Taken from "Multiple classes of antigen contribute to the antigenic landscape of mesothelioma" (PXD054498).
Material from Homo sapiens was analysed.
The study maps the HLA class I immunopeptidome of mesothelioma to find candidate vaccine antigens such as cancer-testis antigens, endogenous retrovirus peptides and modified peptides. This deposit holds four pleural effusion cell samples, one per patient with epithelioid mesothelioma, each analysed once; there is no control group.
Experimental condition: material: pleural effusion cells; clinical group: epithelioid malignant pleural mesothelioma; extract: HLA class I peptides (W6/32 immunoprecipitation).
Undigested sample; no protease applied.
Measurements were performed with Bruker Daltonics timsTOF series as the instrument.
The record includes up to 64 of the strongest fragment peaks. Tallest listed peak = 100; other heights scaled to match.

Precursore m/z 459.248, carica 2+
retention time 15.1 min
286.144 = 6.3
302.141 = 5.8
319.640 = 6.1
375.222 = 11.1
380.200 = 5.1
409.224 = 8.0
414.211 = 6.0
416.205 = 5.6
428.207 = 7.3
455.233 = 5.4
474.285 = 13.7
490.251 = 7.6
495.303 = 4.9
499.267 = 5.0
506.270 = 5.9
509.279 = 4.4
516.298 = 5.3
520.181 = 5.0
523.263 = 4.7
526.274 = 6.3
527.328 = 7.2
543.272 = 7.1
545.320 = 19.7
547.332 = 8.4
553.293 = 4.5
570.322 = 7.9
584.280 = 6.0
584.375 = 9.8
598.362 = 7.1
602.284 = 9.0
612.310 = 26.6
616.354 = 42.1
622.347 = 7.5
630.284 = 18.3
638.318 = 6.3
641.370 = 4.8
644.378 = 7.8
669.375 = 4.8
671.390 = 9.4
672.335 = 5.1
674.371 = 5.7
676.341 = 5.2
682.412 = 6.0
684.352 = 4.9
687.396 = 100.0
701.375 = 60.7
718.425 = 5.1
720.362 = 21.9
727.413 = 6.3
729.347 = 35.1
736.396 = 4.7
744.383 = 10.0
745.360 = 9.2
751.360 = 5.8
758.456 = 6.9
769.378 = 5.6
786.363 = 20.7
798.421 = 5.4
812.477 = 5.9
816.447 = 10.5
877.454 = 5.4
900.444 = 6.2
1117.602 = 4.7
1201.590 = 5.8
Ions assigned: 375.22 [y3+ +DKL], 474.29 [y4+ +V], 545.32 [y5+ +A], 616.35 [y6+ +A], 687.40 [y7+ +A], 816.45 [y8+ +E], 302.14 [b3+ +TEA], 543.27 [b6+ +AAV], 786.36 [b8+ +DK], 527.33 [y5-H2O+], 598.36 [y6-H2O+], 669.38 [y7-H2O+], 798.42 [y8-H2O+], 769.38 [b8-NH3+]
Peptide: TEAAAVDKL
ID confidence: very strong, 99%
Modified residues: none | Elemental formula: C39H68N10O15 | Monoisotopic mass: 916.4866 Da | Intensity explained: 37% | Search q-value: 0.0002 | Protein: Signal transducing adapter molecule 2 (STAM2, O75886) | Taxon: Homo sapiens